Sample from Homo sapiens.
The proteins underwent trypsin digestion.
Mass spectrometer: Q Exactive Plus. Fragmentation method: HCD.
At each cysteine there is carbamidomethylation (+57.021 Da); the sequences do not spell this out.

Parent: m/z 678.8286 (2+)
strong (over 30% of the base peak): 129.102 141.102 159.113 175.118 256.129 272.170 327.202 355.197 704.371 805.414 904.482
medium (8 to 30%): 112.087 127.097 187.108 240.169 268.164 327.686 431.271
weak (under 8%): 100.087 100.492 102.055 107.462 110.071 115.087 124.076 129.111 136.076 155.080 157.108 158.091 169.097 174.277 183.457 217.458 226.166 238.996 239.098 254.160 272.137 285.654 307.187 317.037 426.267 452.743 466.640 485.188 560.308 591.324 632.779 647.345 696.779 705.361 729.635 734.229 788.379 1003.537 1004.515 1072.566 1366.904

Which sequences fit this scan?
SVS[+79.9663]VVTGSEQKR, probability 95%

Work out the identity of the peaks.
175.118: y1 | 431.271: y3 | 560.308: y4 | 647.345: y5 | 704.371: y6 | 805.414: y7 | 904.482: y8 | 452.743: y8²⁺ | 187.108: b2 | 157.108: y1-H2O | 158.091: y1-NH3 | 788.379: y7-NH3 | 1072.566: y10-H3PO4 | 169.097: b2-H2O | 256.129: b3-H3PO4 | 355.197: b4-H3PO4 | 159.113: a2 | 102.055: immonium E | 112.087: immonium R-NH3

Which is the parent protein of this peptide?
Centrosomal protein of 131 kDa (CEP131, Q9UPN4), residues 45 to 56.

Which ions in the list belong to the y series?
y1, y3, y4, y5, y6, y7 and y8.

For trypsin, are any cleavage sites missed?
Cleavage was missed after K11, for a total of 1.